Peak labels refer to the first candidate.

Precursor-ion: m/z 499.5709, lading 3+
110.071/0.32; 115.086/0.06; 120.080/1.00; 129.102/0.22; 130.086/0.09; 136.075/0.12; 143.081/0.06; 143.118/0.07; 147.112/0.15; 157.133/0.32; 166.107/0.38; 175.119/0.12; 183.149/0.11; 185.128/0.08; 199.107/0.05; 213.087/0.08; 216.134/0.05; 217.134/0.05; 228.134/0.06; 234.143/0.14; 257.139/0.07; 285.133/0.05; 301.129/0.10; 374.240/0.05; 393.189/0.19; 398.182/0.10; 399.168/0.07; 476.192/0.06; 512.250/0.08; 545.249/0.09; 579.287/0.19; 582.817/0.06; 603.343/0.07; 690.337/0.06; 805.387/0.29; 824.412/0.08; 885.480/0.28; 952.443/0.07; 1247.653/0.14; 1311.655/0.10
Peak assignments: {"y1": 175.119, "y3": 393.189, "y5": 579.287, "y7": 805.387, "y8": 952.443, "b4": 545.249, "a2": 217.134, "int(HF-CO)": 257.139, "int(HF)": 285.133, "int(YH)": 301.129, "int(PYH)": 398.182, "imm(H)": 110.071, "imm(F)": 120.080, "imm(Y)": 136.075}
First choice: FPYHFPESVSMR (confidence 0.90)
Theoretical neutral mass: 1495.6918 Da
Precursor error: -0.6 ppm
Matched intensity: 48%
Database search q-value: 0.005
Precursor neutral mass: 1495.691 Da
Residues the ladder does not order: F1-H4, P6-E7, S8-V9, S10-M11

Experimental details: For digestion, trypsin was used. Data were collected on Q Exactive. Fragment m/z values are singly charged equivalents where a charge could be assigned, and as recorded otherwise.